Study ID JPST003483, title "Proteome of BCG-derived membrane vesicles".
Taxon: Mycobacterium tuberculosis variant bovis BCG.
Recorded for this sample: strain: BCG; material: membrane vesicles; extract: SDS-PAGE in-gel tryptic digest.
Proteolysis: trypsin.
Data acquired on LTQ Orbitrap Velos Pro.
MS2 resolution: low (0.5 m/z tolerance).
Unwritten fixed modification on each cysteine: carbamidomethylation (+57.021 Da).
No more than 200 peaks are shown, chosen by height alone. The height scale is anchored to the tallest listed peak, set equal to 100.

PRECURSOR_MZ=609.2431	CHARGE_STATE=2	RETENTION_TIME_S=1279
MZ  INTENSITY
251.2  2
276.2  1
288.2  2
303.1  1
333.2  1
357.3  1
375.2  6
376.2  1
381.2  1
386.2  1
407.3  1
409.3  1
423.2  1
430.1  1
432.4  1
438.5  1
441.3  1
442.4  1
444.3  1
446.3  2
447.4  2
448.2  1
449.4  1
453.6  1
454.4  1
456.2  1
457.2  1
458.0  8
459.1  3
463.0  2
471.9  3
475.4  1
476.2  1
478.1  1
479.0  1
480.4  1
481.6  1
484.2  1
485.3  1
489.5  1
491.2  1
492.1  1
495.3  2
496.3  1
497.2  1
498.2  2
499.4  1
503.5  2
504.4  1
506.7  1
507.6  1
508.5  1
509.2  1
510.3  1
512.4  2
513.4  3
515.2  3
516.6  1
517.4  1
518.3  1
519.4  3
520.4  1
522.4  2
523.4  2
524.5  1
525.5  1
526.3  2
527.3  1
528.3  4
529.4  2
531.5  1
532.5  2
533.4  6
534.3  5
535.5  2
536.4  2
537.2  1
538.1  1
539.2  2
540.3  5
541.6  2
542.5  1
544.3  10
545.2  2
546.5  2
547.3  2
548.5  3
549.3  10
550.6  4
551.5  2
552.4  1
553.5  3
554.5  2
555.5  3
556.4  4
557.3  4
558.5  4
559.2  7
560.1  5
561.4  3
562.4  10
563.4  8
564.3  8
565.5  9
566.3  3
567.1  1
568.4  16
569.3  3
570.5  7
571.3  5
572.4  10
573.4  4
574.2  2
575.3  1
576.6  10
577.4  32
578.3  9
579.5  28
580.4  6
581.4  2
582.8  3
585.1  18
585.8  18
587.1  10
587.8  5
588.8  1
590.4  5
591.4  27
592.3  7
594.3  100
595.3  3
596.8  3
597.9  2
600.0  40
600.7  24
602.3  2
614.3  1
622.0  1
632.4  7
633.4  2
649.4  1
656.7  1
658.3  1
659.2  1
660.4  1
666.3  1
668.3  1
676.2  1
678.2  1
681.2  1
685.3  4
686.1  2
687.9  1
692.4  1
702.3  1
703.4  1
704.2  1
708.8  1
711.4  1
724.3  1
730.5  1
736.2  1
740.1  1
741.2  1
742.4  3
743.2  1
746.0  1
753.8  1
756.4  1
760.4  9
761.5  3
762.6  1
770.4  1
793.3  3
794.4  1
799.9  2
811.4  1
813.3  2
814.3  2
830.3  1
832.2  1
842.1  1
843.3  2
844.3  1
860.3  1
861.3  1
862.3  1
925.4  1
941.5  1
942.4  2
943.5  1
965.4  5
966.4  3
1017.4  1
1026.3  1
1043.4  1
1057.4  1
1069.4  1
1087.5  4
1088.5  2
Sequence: M[+15.9949]QEQVSASLR with an iron(III) ion in place of three protons (+52.911 Da); the site is not settled
Assignment confidence: 90%
Protein match: PspA protein (pspA, P9WHP5)
Protein positions: 163-172
Organism: Mycobacterium tuberculosis
Fragment annotation: precursor-H2O++ 600.0, b4+ 585.8, y7+ 760.4, b3+ 458.0, y6+ 632.4, y5+ 533.4, y3+ 375.2, b5+ 685.3, y5-H2O+ 515.2, y7+ 13C 761.5, y7-H2O+ 742.4, b3+ 13C 459.1, y4+ 446.3, y6+ 13C 633.4, y7-H2O+ 13C 743.2, y3+ 13C 376.2